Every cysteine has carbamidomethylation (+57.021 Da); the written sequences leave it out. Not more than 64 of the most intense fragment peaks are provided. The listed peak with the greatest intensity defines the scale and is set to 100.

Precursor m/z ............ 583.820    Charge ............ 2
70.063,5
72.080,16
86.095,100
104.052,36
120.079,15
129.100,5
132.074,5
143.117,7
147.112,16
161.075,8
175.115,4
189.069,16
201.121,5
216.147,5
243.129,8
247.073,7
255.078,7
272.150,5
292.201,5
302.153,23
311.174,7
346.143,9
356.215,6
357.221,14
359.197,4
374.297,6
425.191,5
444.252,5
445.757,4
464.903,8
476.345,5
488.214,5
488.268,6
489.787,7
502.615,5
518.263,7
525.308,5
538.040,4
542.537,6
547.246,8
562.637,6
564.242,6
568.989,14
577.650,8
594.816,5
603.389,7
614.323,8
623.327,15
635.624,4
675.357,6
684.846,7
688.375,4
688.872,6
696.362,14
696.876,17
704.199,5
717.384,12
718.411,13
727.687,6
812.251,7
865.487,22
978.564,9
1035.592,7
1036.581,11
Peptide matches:
* MGLFDMVLIK, 99%
Mods: none
Chemical formula: C54H91N11O13S2
Monoisotopic mass: 1165.6239 Da
Share of listed intensity explained: 49%
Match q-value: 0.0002
Source protein: nicotinate-nucleotide diphosphorylase (carboxylating) (L484_009961, W9SGV4)
Protein positions: 223-232
Neutral mass: 1165.625 Da
Order not shown by the fragments: M6-I9
Peak assignments:
147.11: y1
603.39: y5
718.41: y6
865.49: y7
978.56: y8
489.79: y8++
1035.59: y9
189.07: b2
302.15: b3
564.24: b5
161.08: a2
247.07: int DM
346.14: int DMV
72.08: immonium V
86.10: immonium L/I
104.05: immonium M
120.08: immonium F

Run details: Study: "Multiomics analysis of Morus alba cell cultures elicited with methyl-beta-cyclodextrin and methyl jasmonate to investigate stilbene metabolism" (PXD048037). Material from Morus alba was analysed. Sample conditions: material: suspension culture cells; extract: total protein, phenol extraction, tryptic digest. Peptides were generated by digestion with trypsin. Mass spectrometer: 6550 iFunnel Q-TOF LC/MS. Fragmentation method: CID.